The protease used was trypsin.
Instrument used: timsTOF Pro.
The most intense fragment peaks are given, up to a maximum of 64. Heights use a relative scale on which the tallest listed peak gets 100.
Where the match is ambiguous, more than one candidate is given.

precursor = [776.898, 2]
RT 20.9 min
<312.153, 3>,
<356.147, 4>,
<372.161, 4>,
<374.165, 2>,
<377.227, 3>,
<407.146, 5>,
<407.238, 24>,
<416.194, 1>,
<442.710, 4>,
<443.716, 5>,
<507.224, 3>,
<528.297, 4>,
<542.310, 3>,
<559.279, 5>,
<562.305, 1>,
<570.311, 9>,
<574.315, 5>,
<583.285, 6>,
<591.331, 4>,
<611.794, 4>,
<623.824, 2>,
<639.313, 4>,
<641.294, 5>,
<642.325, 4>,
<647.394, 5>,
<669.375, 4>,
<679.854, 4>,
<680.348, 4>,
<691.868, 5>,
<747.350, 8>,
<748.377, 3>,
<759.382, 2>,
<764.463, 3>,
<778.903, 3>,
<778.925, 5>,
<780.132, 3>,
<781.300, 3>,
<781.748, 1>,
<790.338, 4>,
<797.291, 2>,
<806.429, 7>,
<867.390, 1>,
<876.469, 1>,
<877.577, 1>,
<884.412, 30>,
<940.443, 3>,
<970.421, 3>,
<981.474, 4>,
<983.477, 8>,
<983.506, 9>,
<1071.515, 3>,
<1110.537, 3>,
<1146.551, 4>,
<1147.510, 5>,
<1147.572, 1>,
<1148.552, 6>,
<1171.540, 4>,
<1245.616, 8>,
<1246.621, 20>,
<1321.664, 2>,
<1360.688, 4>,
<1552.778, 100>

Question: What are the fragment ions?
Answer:
y7: 747.350
y8 +H: 884.412
y8^2+: 442.710
y9 +V: 983.477
y10 +Y: 1146.551
y11 +V: 1245.616
y12^2+ +I: 679.854
y13^2+ +H: 748.377
b4: 407.238
b5 +Y: 570.311
b6 +V: 669.375
b7 +H: 806.429
b10^2+ +C[Propionamide]NA: 583.285
b11^2+ +G: 611.794
b12 +V: 1321.664
y8-NH3: 867.390
b10-NH3: 1148.552
a5: 542.310
precursor: 1552.778

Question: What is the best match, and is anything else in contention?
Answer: GHIVYVHC[Propionamide]NAGVGR
Match confidence: firm

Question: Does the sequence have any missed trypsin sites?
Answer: It has none.

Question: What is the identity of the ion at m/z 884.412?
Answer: Assignment for m/z 884.412: y8, i.e. the last 8 residues (HCNAGVGR), charge 1+.

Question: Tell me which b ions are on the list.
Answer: b4, b5, b6, b7, b10, b11 and b12.